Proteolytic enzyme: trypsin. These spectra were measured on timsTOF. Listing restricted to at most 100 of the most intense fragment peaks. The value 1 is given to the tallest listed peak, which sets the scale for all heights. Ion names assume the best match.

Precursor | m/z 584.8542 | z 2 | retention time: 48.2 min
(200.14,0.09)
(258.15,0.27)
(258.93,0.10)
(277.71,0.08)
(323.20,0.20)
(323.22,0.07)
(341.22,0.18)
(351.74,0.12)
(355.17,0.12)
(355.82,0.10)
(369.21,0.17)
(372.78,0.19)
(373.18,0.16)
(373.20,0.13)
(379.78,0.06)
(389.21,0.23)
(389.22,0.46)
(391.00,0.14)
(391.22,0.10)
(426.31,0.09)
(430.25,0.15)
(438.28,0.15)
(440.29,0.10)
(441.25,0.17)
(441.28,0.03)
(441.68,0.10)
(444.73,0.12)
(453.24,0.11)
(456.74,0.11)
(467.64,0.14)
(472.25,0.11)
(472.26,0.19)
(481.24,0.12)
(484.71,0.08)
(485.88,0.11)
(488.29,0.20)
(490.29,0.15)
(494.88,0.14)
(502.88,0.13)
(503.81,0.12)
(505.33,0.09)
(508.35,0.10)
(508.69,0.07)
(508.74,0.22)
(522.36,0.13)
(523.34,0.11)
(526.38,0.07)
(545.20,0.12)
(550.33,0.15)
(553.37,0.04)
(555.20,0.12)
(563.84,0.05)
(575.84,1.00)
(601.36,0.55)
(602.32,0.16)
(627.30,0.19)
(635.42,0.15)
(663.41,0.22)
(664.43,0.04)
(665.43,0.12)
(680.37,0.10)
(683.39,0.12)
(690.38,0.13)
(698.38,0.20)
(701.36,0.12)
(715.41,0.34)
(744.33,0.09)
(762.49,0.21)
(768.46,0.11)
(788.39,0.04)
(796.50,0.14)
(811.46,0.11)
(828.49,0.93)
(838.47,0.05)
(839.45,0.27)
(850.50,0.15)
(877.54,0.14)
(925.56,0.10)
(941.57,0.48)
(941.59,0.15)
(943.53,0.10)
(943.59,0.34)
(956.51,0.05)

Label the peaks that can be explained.
y3 +NQK (389.22), y4 +V (488.29), y5 +L (601.36), y6 +N (715.41), y7 +I (828.49), y8 +I (941.57), b3 +QVI (341.22), y2-NH3 (258.15), y6-NH3 (698.38), y7-NH3 (811.46), b5-H2O (550.33), b6-H2O (663.41), b7-H2O (762.49), a2 (200.14), p-H2O(2+) (575.84), internal VIIN (440.29), internal NLVN (441.25)

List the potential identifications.
QVIINLVNQK
Conf.: very high, 99%
Could also be: nothing close

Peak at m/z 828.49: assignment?
m/z 828.49 is y7: the last 7 residues (INLVNQK), charge 1+.